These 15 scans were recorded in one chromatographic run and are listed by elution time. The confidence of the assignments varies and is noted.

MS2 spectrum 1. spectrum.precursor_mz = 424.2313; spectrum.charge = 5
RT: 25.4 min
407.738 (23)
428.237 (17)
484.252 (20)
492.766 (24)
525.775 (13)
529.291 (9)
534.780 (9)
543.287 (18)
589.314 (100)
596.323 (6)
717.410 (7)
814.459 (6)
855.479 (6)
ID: none found

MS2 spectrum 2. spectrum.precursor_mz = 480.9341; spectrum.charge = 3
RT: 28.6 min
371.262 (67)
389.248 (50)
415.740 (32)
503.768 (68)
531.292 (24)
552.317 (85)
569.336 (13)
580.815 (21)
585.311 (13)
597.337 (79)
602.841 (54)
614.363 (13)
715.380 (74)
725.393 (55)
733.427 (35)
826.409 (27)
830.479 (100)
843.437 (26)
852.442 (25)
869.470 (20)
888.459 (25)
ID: RLTPEQYYITR as its M+1 isotope
Confidence: 0.80
Other contenders: other, 0.20
Annotated peaks:
y4	552.317
b5	597.337
y5	715.380
b6	725.393
y3	389.248
y6-NH3	826.409
y6	843.437
b7	888.459

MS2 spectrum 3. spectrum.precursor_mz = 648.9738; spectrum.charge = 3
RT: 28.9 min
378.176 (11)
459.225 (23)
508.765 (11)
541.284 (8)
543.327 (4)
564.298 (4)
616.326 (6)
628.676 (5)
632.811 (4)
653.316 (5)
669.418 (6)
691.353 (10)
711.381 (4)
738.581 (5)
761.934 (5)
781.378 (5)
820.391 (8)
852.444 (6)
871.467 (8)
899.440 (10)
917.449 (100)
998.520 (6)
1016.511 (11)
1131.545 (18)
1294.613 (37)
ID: TSAEYVYDVPEGW(ox)KER
Confidence: 0.35
Other contenders: other, 0.65
Annotated peaks:
y7	917.449
y10	1294.613
y7++	459.225
y9	1131.545
y8++	508.765
y8	1016.511
y5	691.353
y7-H2O	899.440
y6	820.391
y4-H2O	616.326
y8-H2O	998.520

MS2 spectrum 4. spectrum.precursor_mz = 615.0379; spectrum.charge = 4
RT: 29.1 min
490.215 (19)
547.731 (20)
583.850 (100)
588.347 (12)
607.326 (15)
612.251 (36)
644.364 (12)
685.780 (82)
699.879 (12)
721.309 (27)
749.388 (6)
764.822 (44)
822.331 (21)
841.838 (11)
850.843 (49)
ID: SKVISELGDSAFEDQC(cam)GR(me)C(cam)ER
Confidence: 0.25
Other contenders: SKVISELGDSAFEDQC(cam)GRC(cam)E(me)R, 0.10; other, 0.65
These differ only in where the modification sits.
Annotated peaks under the best match:
y10++	685.780
y14++	850.843
y12++	764.822
y9++	612.251
y11++	721.309
y13++	822.331
y8++	547.731
y7++	490.215
b6	644.364
y14-H2O++	841.838

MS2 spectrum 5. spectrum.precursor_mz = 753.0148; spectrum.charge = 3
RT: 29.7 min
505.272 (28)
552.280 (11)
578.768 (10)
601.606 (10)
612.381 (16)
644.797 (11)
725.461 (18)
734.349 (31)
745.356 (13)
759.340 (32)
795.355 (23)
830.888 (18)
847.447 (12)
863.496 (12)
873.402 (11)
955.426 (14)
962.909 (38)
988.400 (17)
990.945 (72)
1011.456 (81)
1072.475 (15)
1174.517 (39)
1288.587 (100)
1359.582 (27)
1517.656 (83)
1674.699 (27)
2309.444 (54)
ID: IYYGTAASAANYGGYGGN(deam)SDRK
Confidence: 0.85
Other contenders: other, 0.15
Calculated mass: 2256.0083 Da
Annotated peaks:
y15	1517.656
y10	1011.456
y20++	990.945
y11	1174.517
y15++	759.340
y7	734.349
y4	505.272
y13	1359.582
y21++	1072.475

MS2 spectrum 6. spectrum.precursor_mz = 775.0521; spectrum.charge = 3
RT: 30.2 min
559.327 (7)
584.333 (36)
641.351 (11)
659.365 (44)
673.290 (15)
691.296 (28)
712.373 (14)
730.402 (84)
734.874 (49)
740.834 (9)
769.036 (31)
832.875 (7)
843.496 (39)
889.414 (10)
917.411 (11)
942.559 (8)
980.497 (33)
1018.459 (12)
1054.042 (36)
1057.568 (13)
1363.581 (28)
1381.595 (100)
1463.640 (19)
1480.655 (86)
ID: ESFTNTRAETEDVIAGW(ox)RPK
Confidence: 0.30
Other contenders: ESFTNTRAETEDVIAGWRP(ox)K, 0.10; other, 0.60
These differ only in where the modification sits.
Annotated peaks under the best match:
b12	1381.595
b13	1480.655
y6	730.402
y5	659.365
y7	843.496
y4-H2O	584.333
y18++	1054.042
y17++	980.497
precursor-H2O+++	769.036
b12++	691.296
b12-H2O	1363.581
b13-NH3	1463.640
y9	1057.568
b9-H2O	1018.459
b8-H2O	889.414
b13++	740.834
y8	942.559
b15++	832.875

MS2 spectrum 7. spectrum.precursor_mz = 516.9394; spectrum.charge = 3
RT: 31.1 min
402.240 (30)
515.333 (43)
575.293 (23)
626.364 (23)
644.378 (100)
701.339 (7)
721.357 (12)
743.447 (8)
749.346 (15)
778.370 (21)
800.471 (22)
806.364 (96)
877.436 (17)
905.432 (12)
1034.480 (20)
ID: VRDFGC(pam)GVELINR
Confidence: 0.85
Other contenders: other, 0.15
Calculated mass: 1547.7878 Da
Annotated peaks:
y5	644.378
b7	806.364
y4	515.333
b5	575.293
y5-H2O	626.364
y7	800.471
a7	778.370
b9	1034.480
a8	877.436
b6	749.346
b8	905.432
y6	743.447

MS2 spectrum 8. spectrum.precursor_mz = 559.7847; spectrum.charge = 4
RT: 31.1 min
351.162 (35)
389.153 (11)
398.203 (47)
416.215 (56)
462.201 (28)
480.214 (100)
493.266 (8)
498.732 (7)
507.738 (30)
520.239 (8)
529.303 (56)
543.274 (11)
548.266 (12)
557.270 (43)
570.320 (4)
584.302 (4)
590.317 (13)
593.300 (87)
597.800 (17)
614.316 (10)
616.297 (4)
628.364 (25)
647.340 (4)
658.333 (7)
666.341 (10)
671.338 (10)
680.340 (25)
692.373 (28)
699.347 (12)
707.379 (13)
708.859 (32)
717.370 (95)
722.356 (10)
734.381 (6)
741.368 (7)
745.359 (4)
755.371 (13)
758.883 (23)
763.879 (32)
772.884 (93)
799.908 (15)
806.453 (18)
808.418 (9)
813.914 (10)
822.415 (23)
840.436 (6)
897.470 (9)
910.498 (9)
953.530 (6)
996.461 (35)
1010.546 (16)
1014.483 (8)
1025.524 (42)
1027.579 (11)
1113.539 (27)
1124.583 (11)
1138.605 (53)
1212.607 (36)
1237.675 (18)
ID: TSW(diox)LDNKHVVFGQVIEGM(ox)K
Confidence: 0.85
Other contenders: other, 0.15
Calculated mass: 2235.0994 Da
Annotated peaks:
y4	480.214
b13++	772.884
y5	593.300
y4-CH4SO	416.215
y5-CH4SO	529.303
b9++	557.270
b10	1212.607
b8-H2O	996.461
b12++	708.859
b13-H2O++	763.879
b8++	507.738
y4-H2O	462.201
y6	692.373
b9	1113.539
b11++	680.340
b14++	822.415
b10-H2O++	597.800
b9-H2O++	548.266
b3-H2O	389.153
b14-NH3++	813.914
b11-H2O++	671.338
b4	520.239
b8-H2O++	498.732

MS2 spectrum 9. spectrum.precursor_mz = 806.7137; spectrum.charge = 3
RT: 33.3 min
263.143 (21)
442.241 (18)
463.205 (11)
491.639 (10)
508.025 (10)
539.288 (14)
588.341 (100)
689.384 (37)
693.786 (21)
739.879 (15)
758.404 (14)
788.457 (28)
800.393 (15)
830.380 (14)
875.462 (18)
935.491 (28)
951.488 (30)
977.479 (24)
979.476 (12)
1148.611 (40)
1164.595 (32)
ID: FEDNFDATSNLNVM(diox)VTPTDKK
Confidence: 0.40
Other contenders: other, 0.60
Annotated peaks:
y5	588.341
y6	689.384
y10	1164.595
y8	951.488
y7	788.457
y13++	739.879

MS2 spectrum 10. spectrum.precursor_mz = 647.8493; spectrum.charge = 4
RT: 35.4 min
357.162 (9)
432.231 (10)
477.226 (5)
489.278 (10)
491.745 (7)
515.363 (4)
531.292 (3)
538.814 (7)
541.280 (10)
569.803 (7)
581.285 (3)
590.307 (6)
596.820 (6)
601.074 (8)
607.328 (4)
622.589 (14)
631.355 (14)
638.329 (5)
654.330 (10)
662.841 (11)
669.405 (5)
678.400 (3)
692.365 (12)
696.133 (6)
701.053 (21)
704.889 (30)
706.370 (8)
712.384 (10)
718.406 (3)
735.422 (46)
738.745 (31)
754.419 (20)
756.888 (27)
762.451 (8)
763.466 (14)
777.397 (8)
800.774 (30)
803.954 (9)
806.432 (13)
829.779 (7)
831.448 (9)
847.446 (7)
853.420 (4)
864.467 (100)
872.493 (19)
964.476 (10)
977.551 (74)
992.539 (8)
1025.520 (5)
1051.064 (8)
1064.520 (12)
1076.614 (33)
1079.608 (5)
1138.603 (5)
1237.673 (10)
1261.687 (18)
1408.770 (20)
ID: TSWLDNKHVVFGQVIEGM(diox)KLVR
Confidence: 0.85
Other contenders: other, 0.15
Calculated mass: 2587.3581 Da
Annotated peaks:
y7	864.467
y8	977.551
y6	735.422
y9	1076.614
y19+++	738.745
y12++	704.889
y20+++	800.774
b13++	756.888
y18+++	701.053
y13++	754.419
y12	1408.770
y15++	872.493
y11	1261.687
y21++++	622.589
y11++	631.355
b14++	806.432
b9-NH3	1064.520
y8++	489.278
b9++	541.280
b8-H2O	964.476
b3-H2O	357.162
y14++	803.954
y18++	1051.064
y7-NH3	847.446
y21+++	829.779
b8++	491.745
y9++	538.814
y4	515.363
y6-NH3	718.406
y5	678.400

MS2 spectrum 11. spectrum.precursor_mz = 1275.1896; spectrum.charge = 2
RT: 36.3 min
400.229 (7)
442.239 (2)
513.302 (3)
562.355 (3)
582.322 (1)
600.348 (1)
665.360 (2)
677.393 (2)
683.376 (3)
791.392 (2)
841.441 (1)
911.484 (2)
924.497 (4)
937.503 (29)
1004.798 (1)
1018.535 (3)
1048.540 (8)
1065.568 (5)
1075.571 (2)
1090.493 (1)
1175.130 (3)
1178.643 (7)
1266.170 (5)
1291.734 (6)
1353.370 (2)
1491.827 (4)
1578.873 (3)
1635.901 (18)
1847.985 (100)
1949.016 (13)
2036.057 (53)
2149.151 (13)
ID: SIAQISTPDGSSLLLQPYDKSSLK as its M+1 isotope
Confidence: 0.99
Calculated mass: 2547.3432 Da
Annotated peaks:
y17	1847.985
y19	2036.057
y8	937.503
y15	1635.901
y18	1949.016
y20	2149.151
y9-NH3	1048.540
y10	1178.643
y11	1291.734
precursor-NH3++	1266.170
y9	1065.568
y17++	924.497
y13	1491.827
y14	1578.873
b7-H2O	683.376
y5	562.355
y19++	1018.535
b5	513.302
y6	677.393
b6-H2O	582.322

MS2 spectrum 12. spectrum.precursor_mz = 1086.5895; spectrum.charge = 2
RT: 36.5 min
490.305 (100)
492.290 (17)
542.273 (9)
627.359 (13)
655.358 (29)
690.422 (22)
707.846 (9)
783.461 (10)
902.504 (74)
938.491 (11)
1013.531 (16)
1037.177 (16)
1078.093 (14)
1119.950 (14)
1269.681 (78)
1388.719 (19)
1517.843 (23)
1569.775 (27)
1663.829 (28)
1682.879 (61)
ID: IALGHYKNWSVPDSLPFVK as its M+1 isotope
Confidence: 0.90
Calculated mass: 2170.1575 Da
Annotated peaks:
y4	490.305
b11	1269.681
y8	902.504
b6	655.358
y6	690.422
y12	1388.719
b5	492.290
b7	783.461

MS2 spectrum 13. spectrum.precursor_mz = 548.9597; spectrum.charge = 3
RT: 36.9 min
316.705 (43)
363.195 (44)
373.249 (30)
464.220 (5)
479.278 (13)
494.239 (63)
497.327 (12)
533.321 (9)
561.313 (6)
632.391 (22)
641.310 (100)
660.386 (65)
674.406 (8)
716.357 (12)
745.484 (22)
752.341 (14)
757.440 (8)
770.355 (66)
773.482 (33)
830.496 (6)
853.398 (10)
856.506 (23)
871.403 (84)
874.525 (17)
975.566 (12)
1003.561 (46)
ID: VLRQYLTEFMSTR as its M+1 isotope
Confidence: 0.99
Calculated mass: 1642.8501 Da
Annotated peaks:
y5	641.310
y7	871.403
y6	770.355
b5	660.386
y4	494.239
b8	1003.561
y3	363.195
b6	773.482
b7-H2O	856.506
a5	632.391
b7	874.525
y6-H2O	752.341
a8	975.566
b4	497.327
y11++	716.357
y7-H2O	853.398
int(LRQY)	561.313

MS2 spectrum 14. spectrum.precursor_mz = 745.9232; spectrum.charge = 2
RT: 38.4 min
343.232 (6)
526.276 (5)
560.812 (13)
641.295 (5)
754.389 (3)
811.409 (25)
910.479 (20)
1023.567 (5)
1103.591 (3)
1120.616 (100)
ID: SLGIPLVGLDTH(ox)PR
Confidence: 0.45
Other contenders: SLGIPLVGLDTHP(ox)R, 0.30; other, 0.25
These differ only in where the modification sits.
Annotated peaks under the best match:
y10	1120.616
y7	811.409
y8	910.479
y10++	560.812
y9	1023.567
y4	526.276
y6	754.389
y10-NH3	1103.591

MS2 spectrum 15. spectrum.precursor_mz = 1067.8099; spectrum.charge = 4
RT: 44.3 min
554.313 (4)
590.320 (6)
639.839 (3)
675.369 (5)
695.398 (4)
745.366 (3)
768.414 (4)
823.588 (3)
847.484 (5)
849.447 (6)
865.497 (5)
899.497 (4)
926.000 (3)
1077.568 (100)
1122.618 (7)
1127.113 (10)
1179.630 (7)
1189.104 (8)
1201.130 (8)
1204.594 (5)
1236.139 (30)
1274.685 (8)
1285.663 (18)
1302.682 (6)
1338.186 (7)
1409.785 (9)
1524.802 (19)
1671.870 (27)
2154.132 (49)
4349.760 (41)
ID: VGRGPSPPVGFQVAANYVAM(ox)VPSGQIFDSSLEKGLPYLFR as its M+1 isotope
Confidence: 0.85
Other contenders: other, 0.15
Calculated mass: 4266.1936 Da
Annotated peaks:
y19++	1077.568
y19	2154.132
y22++	1236.139
y14	1671.870
y13	1524.802
y23++	1285.663
y20++	1127.113
y12	1409.785
y9	1122.618
b12	1179.630
b17++	849.447
b12++	590.320
b14++	675.369
y7	865.497
b9	847.484
y5	695.398
b6	554.313
b13++	639.839

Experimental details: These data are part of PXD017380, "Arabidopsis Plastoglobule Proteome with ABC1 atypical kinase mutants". The specimen is from Arabidopsis thaliana. The study asks how loss of ABC1 atypical kinases changes the protein composition of chloroplast plastoglobules and thylakoids in Arabidopsis. Wild type and null mutants abc1k1, abc1k3 and abc1k6 were grown on soil, and plastoglobule and thylakoid proteins were separated on two gels (biological replicates). Each lane was cut into gel slices and analysed by label-free LC-MS/MS. Conditions of this sample: strain: Col-0; time: 2.5 weeks growth; medium: soil, 16 hour photoperiod. Enzyme used for proteolysis: trypsin. Instrument of acquisition: Q Exactive.